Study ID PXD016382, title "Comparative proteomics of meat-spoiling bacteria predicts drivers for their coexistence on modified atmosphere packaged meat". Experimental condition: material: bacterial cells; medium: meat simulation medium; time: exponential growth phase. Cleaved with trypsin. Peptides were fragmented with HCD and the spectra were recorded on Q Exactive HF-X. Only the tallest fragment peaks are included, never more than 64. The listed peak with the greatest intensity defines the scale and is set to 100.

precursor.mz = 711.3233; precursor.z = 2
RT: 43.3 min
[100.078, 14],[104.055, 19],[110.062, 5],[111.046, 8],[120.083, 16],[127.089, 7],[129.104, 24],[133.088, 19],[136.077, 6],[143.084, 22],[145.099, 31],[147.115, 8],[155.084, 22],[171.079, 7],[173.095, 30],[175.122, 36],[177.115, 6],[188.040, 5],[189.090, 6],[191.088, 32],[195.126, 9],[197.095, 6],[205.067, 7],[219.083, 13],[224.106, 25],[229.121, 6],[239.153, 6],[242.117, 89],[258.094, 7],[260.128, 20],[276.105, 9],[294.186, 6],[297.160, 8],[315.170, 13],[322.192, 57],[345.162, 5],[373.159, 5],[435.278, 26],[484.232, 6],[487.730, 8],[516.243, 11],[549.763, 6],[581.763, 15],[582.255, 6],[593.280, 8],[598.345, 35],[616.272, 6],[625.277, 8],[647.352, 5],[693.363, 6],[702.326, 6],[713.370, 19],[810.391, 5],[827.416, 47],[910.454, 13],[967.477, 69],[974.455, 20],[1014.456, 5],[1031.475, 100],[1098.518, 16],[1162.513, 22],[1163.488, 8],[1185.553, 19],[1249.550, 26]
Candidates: {"ATSMGM[+15.9949]NDYIFR": 0.99}
Error: +14.4 ppm; Share of listed intensity explained: 79%; Bonds covered: 10 of 11; Protein match: Transcription termination/antitermination protein NusG (nusG, A0AAW8RAJ9); Organism: Carnobacterium divergens; Measured neutral mass: 1420.632 Da
Fragment matches: 1031.48 y8, 242.12 b3-H2O, 967.48 y8-CH4SO, 322.19 y2, 827.42 y6, 175.12 y1, 598.35 y4, 191.09 internal-SM-CO, 145.10 a2, 173.10 b2, 435.28 y3, 1249.55 y10, 155.08 b2-H2O, 1162.51 y9, 974.46 y7, 260.13 b3, 1185.55 y10-CH4SO, 713.37 y5, 104.06 immonium M, 120.08 immonium F, 1098.52 y9-CH4SO, 581.76 y9++, 219.08 internal-SM, 910.45 y7-CH4SO, 516.24 y8++, 276.11 internal-SMG, 625.28 y10++, 487.73 y7++, 593.28 y10-CH4SO++, 171.08 internal-TS-H2O, 205.07 internal-GM[+15.9949], 258.09 internal-SMG-H2O, 549.76 y9-CH4SO++, 616.27 y10-H2O++, 136.08 immonium Y, 189.09 internal-TS, 1014.46 y8-NH3, 810.39 y6-NH3, 373.16 b4-H2O